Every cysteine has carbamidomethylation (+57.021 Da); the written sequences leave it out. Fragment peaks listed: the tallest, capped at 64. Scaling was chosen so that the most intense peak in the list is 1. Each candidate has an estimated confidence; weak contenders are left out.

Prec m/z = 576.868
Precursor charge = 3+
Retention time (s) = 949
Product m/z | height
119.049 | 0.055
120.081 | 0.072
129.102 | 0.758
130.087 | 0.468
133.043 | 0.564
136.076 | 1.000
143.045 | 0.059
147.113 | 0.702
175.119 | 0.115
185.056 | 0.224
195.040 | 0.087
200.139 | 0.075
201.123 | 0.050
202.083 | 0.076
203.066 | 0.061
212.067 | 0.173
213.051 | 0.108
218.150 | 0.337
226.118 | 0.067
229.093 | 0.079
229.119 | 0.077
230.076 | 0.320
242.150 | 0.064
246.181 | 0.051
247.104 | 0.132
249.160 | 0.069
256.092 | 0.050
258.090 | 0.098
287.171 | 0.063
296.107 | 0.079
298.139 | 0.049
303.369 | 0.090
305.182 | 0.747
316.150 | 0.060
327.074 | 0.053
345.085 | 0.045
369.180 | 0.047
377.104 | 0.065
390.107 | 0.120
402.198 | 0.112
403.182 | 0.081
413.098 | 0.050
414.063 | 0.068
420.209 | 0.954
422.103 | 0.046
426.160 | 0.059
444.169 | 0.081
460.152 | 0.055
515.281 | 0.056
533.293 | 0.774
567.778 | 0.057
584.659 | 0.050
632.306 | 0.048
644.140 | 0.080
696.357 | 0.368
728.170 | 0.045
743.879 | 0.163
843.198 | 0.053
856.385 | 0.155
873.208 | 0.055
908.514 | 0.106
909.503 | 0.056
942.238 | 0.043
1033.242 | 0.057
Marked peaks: y(1) +K at 147.113 | y(2) +A at 218.150 | y(3) +S at 305.182 | y(4) +D at 420.209 | y(5) +L at 533.293 | y(6) +Y at 696.357 | y(7) +C at 856.385 | b(2) +DN at 230.076 | b(3) +C at 390.107 | b(7) at 873.208 | b(8) +C at 1033.242 | y(1)-H2O at 129.102 | y(1)-NH3 at 130.087 | y(2)-H2O at 200.139 | y(2)-NH3 at 201.123 | y(3)-H2O at 287.171 | y(4)-H2O at 402.198 | y(4)-NH3 at 403.182 | y(5)-H2O at 515.281 | b(2)-H2O at 212.067 | b(2)-NH3 at 213.051 | a(2) at 202.083 | internal DS-H2O at 185.056 | internal DS at 203.066 | internal LD at 229.119 | internal CP at 258.090 | internal LDS-H2O at 298.139 | internal LDS at 316.150 | internal PCSD[Cation:Al]C at 644.140 | imm(C(cam)) at 133.043 | imm(Y) at 136.076
Peptide: DNCPCSDCYLDSAK plus an aluminium ion in place of three protons (+23.958 Da), site not determined (confidence 0.90)
Taxon: Homo sapiens; Neutral mass: 1727.582 Da

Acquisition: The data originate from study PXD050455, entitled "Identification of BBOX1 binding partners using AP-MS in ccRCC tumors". The analysed material came from Homo sapiens. The sample: material: cell-derived xenograft tumor; extract: HA-agarose immunoprecipitate, tryptic digest. Proteolysis: trypsin. Instrument used: Q Exactive HF. Fragmentation used: HCD.